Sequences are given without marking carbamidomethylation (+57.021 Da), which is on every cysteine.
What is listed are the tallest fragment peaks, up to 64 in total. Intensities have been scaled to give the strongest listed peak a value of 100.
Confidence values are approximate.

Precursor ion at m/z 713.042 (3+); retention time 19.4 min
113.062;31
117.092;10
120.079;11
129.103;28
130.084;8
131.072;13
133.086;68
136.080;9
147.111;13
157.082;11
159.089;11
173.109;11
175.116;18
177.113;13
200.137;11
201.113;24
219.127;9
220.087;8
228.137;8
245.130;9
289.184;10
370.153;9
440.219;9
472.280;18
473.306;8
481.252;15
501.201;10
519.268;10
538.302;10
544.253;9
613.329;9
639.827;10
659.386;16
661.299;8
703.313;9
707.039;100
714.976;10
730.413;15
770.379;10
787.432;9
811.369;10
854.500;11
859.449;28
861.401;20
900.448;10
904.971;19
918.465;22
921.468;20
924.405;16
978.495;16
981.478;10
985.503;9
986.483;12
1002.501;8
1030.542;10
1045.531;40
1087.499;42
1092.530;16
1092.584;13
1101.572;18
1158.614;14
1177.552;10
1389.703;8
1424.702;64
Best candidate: EAKEQHQKLWEEQLAAAK
P(correct): 90%
PTMs: none
Molecular formula: C94H149N27O30
Monoisotopic mass: 2136.0964 Da
Matched intensity: 34%
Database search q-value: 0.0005
Protein match: Glucosidase 2 subunit beta (PRKCSH, P14314)
Location: 189-206
Taxon: Homo sapiens
Order taken from the database: E1-K3, E4-K8, E12-Q13, L14-A15
Labelled peaks:
113.062;31 unassigned
117.092;10 unassigned
120.079;11 unassigned
129.103;28 y1-H2O
130.084;8 y1-NH3
131.072;13 unassigned
133.086;68 unassigned
136.080;9 unassigned
147.111;13 y1
157.082;11 unassigned
159.089;11 imm(W)
173.109;11 unassigned
175.116;18 unassigned
177.113;13 unassigned
200.137;11 y2-H2O
201.113;24 unassigned
219.127;9 unassigned
220.087;8 unassigned
228.137;8 unassigned
245.130;9 unassigned
289.184;10 y3
370.153;9 unassigned
440.219;9 b4-H2O
472.280;18 unassigned
473.306;8 y5
481.252;15 b8-H2O++
501.201;10 unassigned
519.268;10 unassigned
538.302;10 unassigned
544.253;9 unassigned
613.329;9 unassigned
639.827;10 b10++
659.386;16 unassigned
661.299;8 unassigned
703.313;9 unassigned
707.039;100 prec-H2O+++
714.976;10 unassigned
730.413;15 y7
770.379;10 unassigned
787.432;9 unassigned
811.369;10 unassigned
854.500;11 unassigned
859.449;28 y8
861.401;20 unassigned
900.448;10 unassigned
904.971;19 y15++
918.465;22 unassigned
921.468;20 unassigned
924.405;16 unassigned
978.495;16 unassigned
981.478;10 unassigned
985.503;9 unassigned
986.483;12 unassigned
1002.501;8 unassigned
1030.542;10 unassigned
1045.531;40 y9
1087.499;42 unassigned
1092.530;16 unassigned
1092.584;13 b9
1101.572;18 unassigned
1158.614;14 y10
1177.552;10 unassigned
1389.703;8 b11-H2O
1424.702;64 unassigned

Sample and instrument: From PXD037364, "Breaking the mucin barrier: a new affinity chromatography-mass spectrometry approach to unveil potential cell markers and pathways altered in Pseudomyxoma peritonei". The study covers Homo sapiens and Trypanosoma cruzi cruzi. Enzyme used for proteolysis: trypsin. Instrument = TripleTOF 6600.